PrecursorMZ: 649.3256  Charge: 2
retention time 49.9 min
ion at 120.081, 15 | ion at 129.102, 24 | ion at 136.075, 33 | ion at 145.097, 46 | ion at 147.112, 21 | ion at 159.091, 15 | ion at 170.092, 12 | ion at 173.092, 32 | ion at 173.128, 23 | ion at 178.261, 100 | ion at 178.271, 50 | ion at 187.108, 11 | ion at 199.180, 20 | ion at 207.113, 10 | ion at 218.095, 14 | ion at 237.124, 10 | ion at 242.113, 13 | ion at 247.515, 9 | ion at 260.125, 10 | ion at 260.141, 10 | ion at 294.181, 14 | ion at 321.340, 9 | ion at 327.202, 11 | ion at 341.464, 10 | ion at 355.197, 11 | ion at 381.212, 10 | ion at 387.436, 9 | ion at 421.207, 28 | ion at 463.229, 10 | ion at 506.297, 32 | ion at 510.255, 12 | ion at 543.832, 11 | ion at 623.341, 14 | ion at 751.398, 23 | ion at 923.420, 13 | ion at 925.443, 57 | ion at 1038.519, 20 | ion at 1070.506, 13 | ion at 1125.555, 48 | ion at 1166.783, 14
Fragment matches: 147.11 is y1; 294.18 is y2; 381.21 is y3; 510.26 is y4; 623.34 is y5; 751.40 is y6; 925.44 is y7; 463.23 is y7++; 1038.52 is y8; 1125.56 is y9; 173.09 is b2; 260.13 is b3; 129.10 is y1-H2O; 242.11 is b3-H2O; 355.20 is b4-H2O; 145.10 is a2; 120.08 is imm F
Best hit: TASLC(pam)QLESFK
Estimated probability: 90%
Formula: C56H92N14O19S | Explained intensity: 45% | Backbone bonds with an ion: 9 of 10 | From protein: Tumor protein p63 regulated 1 like (TPRG1L, A0A096N5L4) | Location: 203-213 | Observed mass: 1296.637 Da | Residues the ladder does not order: T1-A2

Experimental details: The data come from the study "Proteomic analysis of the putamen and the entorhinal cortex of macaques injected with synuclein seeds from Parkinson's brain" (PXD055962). Enzyme: trypsin. Measured on Orbitrap Fusion Lumos (HCD).